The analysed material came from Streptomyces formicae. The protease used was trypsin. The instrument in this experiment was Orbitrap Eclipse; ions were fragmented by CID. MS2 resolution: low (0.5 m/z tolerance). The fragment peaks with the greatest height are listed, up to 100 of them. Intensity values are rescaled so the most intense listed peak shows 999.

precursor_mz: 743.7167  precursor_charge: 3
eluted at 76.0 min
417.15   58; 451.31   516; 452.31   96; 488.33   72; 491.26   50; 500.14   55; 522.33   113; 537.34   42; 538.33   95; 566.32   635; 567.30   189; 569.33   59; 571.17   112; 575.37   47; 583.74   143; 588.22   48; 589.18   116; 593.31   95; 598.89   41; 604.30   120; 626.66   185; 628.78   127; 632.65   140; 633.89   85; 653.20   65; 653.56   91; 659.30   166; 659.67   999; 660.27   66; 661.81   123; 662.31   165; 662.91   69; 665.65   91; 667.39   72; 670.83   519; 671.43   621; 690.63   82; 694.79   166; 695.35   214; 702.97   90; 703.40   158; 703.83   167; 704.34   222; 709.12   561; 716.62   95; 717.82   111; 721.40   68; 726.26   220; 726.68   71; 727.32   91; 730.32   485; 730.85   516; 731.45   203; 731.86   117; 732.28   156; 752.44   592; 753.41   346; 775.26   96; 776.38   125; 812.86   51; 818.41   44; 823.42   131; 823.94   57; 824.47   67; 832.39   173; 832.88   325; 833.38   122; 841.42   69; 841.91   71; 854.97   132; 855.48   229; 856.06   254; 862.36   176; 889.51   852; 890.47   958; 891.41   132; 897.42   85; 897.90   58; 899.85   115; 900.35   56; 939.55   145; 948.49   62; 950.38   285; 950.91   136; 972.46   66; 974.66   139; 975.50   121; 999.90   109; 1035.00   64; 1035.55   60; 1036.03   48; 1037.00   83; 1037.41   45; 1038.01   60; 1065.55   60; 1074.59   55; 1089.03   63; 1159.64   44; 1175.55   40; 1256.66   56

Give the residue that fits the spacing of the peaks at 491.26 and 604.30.
The peaks are 113.04 apart, matching leucine or isoleucine (L/I) with residue mass 113.08.

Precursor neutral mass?
From (m/z − 1.00728) × 3 we get 2228.128 Da.

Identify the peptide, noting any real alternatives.
  [TMTpro]-DAIGDLPGDM[Oxidation]TAWDK[TMTpro] | 99%

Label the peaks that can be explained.
451.31 y1, 452.31 y1 iso1, 491.26 b2, 522.33 b8^2, 566.32 y2, 567.30 y2 iso1, 604.30 b3, 653.56 b10^2, 670.83 y9^2, 703.83 b11^2, 730.32 b12-H2O^2, 752.44 y3, 753.41 y3 iso1, 776.38 b5, 823.42 y4, 832.88 b13^2, 889.51 b6

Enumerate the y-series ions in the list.
y1, y2, y3, y4 and y9.

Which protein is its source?
Putative secreted protease (KY5_3060c, A0A291Q939), residues 406 to 420.

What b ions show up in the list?
b2, b3, b5, b6, b8, b10, b11 and b13.